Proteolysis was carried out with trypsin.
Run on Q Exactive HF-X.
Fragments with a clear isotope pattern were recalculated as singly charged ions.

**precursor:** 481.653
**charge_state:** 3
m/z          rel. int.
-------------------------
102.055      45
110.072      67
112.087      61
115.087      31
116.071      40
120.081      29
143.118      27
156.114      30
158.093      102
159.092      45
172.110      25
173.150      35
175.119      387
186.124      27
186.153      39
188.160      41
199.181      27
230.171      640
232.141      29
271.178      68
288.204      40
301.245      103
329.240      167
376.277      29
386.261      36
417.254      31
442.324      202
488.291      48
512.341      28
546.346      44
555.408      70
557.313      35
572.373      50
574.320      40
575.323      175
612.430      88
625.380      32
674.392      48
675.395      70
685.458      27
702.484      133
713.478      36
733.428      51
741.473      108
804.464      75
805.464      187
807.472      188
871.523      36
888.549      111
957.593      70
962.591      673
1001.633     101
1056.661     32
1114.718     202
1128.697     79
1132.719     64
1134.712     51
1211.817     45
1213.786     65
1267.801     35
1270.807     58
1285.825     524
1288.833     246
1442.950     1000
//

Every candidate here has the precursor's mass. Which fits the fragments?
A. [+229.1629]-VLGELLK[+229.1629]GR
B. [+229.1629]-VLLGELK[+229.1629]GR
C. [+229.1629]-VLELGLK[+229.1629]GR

Answer: B, [+229.1629]-VLLGELK[+229.1629]GR. Ion types: b and y; matched: 9 for A, 12 for B and 9 for C.

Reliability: almost certain
Matched peaks: E immonium at 102.055 | R-17 immonium at 112.087 | y_1-17 at 158.093 | y_1 at 175.119 | tag ion at 230.171 | y_2 at 232.141 | a_1 at 301.245 | b_1 at 329.240 | b_2 at 442.324 | b_3 at 555.408 | y_3-17 at 572.373 | b_4 at 612.430 | y_4-17 at 685.458 | y_4 at 702.484 | a_5 at 713.478 | b_5 at 741.473 | y_6-17 at 871.523 | y_6 at 888.549 | y_7 at 1001.633 | y_8 at 1114.718 | b_7 at 1211.817 | precursor at 1442.950